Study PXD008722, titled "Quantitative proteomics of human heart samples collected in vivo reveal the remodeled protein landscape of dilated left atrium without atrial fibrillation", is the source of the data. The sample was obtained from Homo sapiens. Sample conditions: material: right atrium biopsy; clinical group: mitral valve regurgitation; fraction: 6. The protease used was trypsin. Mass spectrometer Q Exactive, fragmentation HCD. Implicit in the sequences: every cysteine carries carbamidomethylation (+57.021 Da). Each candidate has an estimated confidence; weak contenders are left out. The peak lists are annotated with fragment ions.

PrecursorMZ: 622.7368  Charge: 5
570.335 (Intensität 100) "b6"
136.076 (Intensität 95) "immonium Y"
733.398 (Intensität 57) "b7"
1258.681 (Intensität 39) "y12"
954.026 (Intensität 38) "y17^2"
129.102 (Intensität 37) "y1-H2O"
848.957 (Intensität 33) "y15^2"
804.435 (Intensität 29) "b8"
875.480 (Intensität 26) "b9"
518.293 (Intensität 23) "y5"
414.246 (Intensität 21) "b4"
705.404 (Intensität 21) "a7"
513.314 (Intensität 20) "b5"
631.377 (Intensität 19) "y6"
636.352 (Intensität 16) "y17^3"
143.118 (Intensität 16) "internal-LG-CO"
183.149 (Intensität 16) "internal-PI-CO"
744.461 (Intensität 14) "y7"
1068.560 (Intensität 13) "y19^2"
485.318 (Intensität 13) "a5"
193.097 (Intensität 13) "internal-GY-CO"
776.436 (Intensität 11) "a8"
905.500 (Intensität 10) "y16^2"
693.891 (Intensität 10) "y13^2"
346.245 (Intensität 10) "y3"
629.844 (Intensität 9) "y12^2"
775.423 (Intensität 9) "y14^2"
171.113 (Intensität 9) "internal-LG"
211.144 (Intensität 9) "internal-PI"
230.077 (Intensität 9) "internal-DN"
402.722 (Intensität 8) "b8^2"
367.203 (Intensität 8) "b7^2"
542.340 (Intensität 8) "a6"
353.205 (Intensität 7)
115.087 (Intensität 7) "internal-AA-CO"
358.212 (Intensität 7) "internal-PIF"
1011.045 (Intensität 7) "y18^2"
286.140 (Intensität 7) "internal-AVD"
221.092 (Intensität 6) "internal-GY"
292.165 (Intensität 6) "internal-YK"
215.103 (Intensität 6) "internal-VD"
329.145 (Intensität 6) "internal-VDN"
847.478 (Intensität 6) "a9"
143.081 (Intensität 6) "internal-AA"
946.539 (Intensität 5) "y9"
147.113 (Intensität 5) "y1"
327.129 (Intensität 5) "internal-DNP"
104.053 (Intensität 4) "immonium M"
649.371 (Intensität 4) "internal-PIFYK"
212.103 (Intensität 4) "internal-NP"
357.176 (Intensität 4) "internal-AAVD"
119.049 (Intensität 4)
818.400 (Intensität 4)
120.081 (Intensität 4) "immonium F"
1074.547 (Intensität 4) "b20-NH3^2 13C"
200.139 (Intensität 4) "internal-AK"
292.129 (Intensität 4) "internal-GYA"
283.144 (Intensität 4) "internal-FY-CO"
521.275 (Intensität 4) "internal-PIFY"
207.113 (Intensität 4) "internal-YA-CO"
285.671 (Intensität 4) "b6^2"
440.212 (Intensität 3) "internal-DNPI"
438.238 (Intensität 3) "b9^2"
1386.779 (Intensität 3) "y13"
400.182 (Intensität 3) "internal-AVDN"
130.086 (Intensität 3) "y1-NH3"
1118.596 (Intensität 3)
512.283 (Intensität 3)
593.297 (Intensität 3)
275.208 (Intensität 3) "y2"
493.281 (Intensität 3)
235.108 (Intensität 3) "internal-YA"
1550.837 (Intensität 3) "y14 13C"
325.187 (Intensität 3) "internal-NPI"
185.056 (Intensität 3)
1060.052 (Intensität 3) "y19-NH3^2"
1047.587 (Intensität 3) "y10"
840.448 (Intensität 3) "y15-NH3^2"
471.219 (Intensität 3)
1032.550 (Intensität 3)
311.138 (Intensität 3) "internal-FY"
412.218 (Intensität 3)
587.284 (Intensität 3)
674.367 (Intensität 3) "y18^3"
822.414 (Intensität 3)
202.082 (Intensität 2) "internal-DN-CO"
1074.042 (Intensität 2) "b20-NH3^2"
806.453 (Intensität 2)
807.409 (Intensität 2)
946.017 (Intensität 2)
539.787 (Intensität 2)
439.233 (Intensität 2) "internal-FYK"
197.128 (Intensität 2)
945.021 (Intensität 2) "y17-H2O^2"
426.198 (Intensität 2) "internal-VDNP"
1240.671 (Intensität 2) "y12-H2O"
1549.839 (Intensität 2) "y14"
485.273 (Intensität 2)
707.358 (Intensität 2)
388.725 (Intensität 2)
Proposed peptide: RSLGVGYAAVDNPIFYKPNTAMLLGDAKK
ID confidence: 0.99
Mods: none
Theoretical neutral mass: 3108.6430 Da
Bonds covered: 22 of 28
Protein: NAD(P) transhydrogenase, mitochondrial (NNT, Q13423)
Location: 1043-1071
Organism: Homo sapiens
Measured neutral mass: 3108.648 Da